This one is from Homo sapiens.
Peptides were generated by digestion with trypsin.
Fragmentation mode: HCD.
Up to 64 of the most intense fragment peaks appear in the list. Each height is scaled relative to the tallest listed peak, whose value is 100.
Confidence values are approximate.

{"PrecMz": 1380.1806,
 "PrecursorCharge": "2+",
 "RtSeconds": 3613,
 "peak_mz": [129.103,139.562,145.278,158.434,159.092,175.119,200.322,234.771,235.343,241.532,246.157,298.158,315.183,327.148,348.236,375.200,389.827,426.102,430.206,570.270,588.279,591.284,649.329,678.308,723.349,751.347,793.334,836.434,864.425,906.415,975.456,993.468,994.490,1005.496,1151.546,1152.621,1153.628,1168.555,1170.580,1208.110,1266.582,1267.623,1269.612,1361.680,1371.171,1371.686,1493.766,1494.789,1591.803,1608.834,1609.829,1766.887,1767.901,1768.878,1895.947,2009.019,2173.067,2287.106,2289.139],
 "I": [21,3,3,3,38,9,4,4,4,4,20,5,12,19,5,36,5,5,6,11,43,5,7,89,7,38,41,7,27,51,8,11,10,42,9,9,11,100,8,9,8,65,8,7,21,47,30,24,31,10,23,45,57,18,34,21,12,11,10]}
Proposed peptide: ASWKDYLEGTDILVYVLDSTDEAR
Confidence: 0.99
Close rivals: none found
Modified residues: none
Chemical formula: C123H187N29O43
Error: +4.7 ppm
Share of listed intensity explained: 82%
Cleavages seen: 18 of 23
Protein: ADP-ribosylation factor-like protein 11 (ARL11, Q969Q4)
Location: 72-95
Species: Homo sapiens
Order not fixed by the main ion series: A1-W3, G9-T10, T20-D21
Peak assignments: 159.092 -> imm W | 175.119 -> y1 | 246.157 -> y2 | 315.183 -> int(WK) | 327.148 -> b3-H2O | 375.200 -> y3 | 570.270 -> b5-H2O | 588.279 -> b5 | 591.284 -> y5 | 678.308 -> y6 | 723.349 -> a6 | 751.347 -> b6 | 793.334 -> y7 | 836.434 -> a7 | 864.425 -> b7 | 906.415 -> y8 | 975.456 -> b8-H2O | 993.468 -> b8 | 1005.496 -> y9 | 1151.546 -> b10 | 1168.555 -> y10 | 1208.110 -> y21²⁺ | 1266.582 -> b11 | 1267.623 -> y11 | 1371.171 -> precursor-H2O²⁺ | 1371.686 -> precursor-NH3²⁺ | 1493.766 -> y13 | 1591.803 -> b14 | 1608.834 -> y14 | 1766.887 -> y16 | 1767.901 -> y16+i | 1895.947 -> y17 | 2009.019 -> y18 | 2287.106 -> y20